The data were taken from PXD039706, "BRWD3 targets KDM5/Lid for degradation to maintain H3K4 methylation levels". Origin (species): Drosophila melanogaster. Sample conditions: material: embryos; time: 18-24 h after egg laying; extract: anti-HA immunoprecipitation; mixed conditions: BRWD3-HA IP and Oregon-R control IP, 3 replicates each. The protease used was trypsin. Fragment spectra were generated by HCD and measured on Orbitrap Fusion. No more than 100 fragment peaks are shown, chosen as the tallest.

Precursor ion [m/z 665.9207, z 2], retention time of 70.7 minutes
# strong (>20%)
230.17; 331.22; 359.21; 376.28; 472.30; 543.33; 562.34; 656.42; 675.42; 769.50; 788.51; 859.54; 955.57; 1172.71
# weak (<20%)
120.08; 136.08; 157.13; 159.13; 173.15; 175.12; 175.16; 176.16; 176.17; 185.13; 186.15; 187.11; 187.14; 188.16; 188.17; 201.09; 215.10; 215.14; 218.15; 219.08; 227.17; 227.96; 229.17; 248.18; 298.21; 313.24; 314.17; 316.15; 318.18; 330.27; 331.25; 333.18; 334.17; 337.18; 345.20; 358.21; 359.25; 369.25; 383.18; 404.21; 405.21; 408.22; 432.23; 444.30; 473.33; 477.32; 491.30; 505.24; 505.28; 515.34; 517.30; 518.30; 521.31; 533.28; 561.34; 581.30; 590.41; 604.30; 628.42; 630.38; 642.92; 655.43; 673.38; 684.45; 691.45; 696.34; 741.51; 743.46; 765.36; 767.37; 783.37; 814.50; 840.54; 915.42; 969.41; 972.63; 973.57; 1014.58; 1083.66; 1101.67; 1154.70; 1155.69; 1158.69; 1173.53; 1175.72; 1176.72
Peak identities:
* 157.13 = internal LA-CO
* 185.13 = internal LA
* 227.17 = internal LL
* 230.17 = whole tag
* 298.21 = internal LAL
* 331.22 = a1
* 359.21 = b1
* 359.25 = y1-NH3
* 369.25 = internal ALLA
* 376.28 = y1
* 444.30 = a2
* 472.30 = b2
* 491.30 = y2
* 515.34 = a3
* 543.33 = b3
* 562.34 = y3
* 628.42 = a4
* 656.42 = b4
* 675.42 = y4
* 741.51 = a5
* 769.50 = b5
* 788.51 = y5
* 840.54 = b6
* 859.54 = y6
* 955.57 = b7
* 972.63 = y7
Match: [TMT6plex]-ELALLADK[TMT6plex]
Est. probability: 0.99
Other possibilities: none found
Chemical formula: C55[13C]8H109N11[15N]2O17; Theoretical neutral mass: 1329.8273 Da; Precursor error: -0.4 ppm; Explained intensity: 76%; Backbone bonds with an ion: 7 of 7; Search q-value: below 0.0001; Taxon: Drosophila melanogaster; Stretches of unproven order: none